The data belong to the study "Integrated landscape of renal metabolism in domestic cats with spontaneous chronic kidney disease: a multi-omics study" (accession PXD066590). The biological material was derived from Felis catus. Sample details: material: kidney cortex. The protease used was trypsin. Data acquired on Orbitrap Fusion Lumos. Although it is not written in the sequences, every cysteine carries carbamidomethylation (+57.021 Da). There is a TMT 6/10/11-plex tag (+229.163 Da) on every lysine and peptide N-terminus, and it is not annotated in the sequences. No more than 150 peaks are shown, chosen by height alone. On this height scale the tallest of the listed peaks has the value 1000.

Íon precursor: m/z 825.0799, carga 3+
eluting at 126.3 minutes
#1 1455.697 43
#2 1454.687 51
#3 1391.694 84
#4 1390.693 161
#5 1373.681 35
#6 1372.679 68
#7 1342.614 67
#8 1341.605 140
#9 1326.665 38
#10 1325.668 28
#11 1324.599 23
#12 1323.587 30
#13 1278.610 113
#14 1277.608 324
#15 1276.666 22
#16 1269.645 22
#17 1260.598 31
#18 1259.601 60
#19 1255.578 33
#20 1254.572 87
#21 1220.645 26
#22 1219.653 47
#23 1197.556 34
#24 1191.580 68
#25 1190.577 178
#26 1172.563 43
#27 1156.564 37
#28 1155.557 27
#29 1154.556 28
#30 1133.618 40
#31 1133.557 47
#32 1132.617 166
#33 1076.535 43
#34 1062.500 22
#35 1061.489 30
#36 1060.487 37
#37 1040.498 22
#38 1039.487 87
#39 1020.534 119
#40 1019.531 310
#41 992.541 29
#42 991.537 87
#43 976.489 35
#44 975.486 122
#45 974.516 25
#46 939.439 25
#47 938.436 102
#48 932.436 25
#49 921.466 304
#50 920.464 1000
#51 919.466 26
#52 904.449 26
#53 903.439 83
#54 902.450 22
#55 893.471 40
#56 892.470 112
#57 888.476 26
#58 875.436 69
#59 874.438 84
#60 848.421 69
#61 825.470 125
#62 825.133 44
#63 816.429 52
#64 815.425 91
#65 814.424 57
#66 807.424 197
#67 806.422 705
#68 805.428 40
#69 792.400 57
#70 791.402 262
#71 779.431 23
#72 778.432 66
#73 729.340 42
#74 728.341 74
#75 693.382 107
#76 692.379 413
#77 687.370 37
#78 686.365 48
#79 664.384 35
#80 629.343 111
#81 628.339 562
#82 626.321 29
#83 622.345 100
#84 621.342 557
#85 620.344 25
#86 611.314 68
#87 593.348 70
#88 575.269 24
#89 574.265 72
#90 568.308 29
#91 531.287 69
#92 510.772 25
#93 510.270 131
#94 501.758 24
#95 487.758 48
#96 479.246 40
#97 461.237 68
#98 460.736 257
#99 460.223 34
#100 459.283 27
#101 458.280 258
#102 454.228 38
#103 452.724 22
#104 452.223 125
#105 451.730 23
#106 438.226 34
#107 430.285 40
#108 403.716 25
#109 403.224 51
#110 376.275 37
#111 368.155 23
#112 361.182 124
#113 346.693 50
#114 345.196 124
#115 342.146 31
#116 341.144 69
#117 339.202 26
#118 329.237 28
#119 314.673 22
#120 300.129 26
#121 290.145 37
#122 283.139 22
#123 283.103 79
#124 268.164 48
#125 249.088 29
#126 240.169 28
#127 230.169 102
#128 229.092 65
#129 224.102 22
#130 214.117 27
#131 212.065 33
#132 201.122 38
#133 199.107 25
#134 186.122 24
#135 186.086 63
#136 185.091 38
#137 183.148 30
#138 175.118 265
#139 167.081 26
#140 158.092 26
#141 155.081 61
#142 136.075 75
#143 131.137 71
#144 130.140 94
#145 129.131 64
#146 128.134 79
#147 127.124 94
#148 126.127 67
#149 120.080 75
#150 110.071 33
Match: DLYANNVLSGGTTM[Oxidation]YPGIADR
Confidence: 99%
PTMs: oxidation on M14 | Monoisotopic mass: 2472.2158 Da | Intensity explained: 76% | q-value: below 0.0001 | Measured neutral mass: 2472.218 Da
Peak annotations:
126.127  tag reporter
127.124  tag reporter
128.134  tag reporter
129.131  tag reporter
130.140  tag reporter
131.137  tag reporter
136.075  immonium Y
155.081  internal PG
158.092  y(1)-NH3
175.118  y(1)
186.086  internal AN
186.122  internal NV-CO
201.122  internal LS
214.117  internal NV
229.092  internal NN
230.169  whole tag
249.088  internal TM[Oxidation]
268.164  internal PGI
290.145  y(2)
300.129  internal ANN
314.673  y(6)(2+)
339.202  internal PGIA
345.196  b(1)
361.182  y(3)
430.285  a(2)
454.228  internal PGIAD
458.280  b(2)
459.283  b(2) iso1
531.287  y(5)
593.348  a(3)
611.314  y(6)-NH3
621.342  b(3)
622.345  b(3) iso1
628.339  y(6)
629.343  y(6) iso1
664.384  a(4)
692.379  b(4)
693.382  b(4) iso1
778.432  a(5)
779.431  a(5) iso1
791.402  y(7)
792.400  y(7) iso1
806.422  b(5)
807.424  b(5) iso1
874.438  y(8)-CH4SO
875.436  y(8)-CH4SO iso1
892.470  a(6)
893.471  a(6) iso1
902.450  b(6)-H2O
903.439  b(6)-NH3
904.449  b(6)-NH3 iso1
920.464  b(6)
921.466  b(6) iso1
938.436  y(8)
939.439  y(8) iso1
975.486  y(9)-CH4SO
976.489  y(9)-CH4SO iso1
991.537  a(7)
992.541  a(7) iso1
1019.531  b(7)
1020.534  b(7) iso1
1039.487  y(9)
1040.498  y(9) iso1
1076.535  y(10)-CH4SO
1132.617  b(8)
1133.557  y(11)-CH4SO
1133.618  b(8) iso1
1190.577  y(12)-CH4SO
1191.580  y(12)-CH4SO iso1
1197.556  y(11)
1219.653  b(9)
1254.572  y(12)
1255.578  y(12) iso1
1276.666  b(10)
1277.608  y(13)-CH4SO
1278.610  y(13)-CH4SO iso1
1323.587  y(13)-H2O
1324.599  y(13)-H2O iso1
1341.605  y(13)
1342.614  y(13) iso1
1390.693  y(14)-CH4SO
1391.694  y(14)-CH4SO iso1
1454.687  y(14)
1455.697  y(14) iso1